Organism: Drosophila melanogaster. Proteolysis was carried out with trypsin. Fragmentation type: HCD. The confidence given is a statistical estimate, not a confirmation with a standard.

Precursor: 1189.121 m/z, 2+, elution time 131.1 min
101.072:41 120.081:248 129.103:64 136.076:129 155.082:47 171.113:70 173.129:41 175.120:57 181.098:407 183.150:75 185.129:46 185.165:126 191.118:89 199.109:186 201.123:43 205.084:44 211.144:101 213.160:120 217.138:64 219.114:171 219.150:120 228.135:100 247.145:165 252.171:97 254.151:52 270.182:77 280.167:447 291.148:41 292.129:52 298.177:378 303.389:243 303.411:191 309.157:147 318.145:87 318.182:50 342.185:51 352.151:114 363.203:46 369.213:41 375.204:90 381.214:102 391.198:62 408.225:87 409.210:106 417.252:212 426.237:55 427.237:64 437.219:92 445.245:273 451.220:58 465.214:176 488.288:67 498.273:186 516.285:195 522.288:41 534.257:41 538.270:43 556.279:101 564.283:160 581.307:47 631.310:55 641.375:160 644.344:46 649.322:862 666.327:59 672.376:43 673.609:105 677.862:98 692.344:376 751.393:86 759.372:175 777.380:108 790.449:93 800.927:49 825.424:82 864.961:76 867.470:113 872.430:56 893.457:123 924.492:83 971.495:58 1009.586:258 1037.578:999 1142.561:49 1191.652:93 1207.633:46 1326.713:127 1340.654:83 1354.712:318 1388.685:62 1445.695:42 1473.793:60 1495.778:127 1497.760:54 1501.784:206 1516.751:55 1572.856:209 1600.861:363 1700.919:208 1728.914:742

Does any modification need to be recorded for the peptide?
No, nothing to report.

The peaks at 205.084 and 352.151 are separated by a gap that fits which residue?
The gap is 147.067, which matches phenylalanine (F), residue mass 147.068.

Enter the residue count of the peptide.
23 amino acid residues.

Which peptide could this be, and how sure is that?
LVAGGSRPEGLPGYFVQPTVFAD
Estimated probability: 99%

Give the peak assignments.
imm(Q) 101.072
imm(F) 120.081
imm(Y) 136.076
a(2) 185.165
y(2) 205.084
b(2) 213.160
int VAG 228.135
int PTV-H2O 280.167
int PTV 298.177
int PGY 318.145
int VFA 318.182
y(3) 352.151
int FVQ 375.204
int VQPT 426.237
int PTVF 445.245
y(4) 451.220
int PGYF 465.214
int PTVFA 516.285
y(5)-H2O 534.257
int YFVQ 538.270
int PGYFV 564.283
y(6)-H2O 631.310
b(7) 641.375
y(6) 649.322
b(14)^2 677.862
int PGYFVQ 692.344
b(15)^2 751.393
y(7)-H2O 759.372
y(7) 777.380
b(16)^2 800.927
b(17)^2 864.961
b(9) 867.470
b(10) 924.492
a(11) 1009.586
b(11) 1037.578
b(13) 1191.652
a(14) 1326.713
y(12) 1340.654
b(14) 1354.712
a(15) 1473.793
b(15) 1501.784
a(16) 1572.856
b(16) 1600.861
a(17) 1700.919
b(17) 1728.914

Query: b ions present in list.
b2, b7, b9, b10, b11, b13, b14, b15, b16 and b17.